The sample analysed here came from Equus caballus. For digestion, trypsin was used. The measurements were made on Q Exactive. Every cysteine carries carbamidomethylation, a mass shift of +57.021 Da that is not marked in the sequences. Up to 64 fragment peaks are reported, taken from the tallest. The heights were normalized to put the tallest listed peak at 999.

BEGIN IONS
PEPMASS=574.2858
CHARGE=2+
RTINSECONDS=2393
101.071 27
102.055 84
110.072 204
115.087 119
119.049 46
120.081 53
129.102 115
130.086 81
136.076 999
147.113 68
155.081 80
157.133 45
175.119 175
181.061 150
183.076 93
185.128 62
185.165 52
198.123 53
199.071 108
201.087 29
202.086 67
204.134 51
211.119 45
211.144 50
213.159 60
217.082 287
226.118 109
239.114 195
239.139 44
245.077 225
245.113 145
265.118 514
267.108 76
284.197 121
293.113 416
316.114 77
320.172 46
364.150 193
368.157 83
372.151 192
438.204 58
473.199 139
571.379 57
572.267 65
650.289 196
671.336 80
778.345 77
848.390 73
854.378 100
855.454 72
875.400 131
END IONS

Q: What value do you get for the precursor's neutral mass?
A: Evaluating 2 × (m/z − 1.00728) gives 1146.557 Da.

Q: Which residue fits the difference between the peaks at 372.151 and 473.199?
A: The difference is 101.048, which corresponds to threonine (T), residue mass 101.048.

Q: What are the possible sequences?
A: YEALVVTHES [0.99]

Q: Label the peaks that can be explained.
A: 372.15 is y3, 473.20 is y4, 572.27 is y5, 671.34 is y6, 855.45 is y8, 293.11 is b2, 364.15 is b3, 217.08 is y2-H2O, 265.12 is a2, 157.13 is internal AL-CO, 183.08 is internal EA-H2O, 185.13 is internal AL, 185.17 is internal LV-CO, 201.09 is internal EA, 211.12 is internal TH-CO, 213.16 is internal LV, 239.11 is internal TH, 267.11 is internal HE, 284.20 is internal ALV, 368.16 is internal THE, 102.06 is Imm-E, 110.07 is Imm-H, 136.08 is Imm-Y

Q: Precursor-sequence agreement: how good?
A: The calculated m/z is 574.2851, so the error is +1.2 ppm.

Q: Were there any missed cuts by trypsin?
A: Count: 0.

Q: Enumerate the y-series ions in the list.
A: y3, y4, y5, y6 and y8.

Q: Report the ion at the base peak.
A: At m/z 136.076 the ion is Imm-Y, which denotes the immonium ion of tyrosine.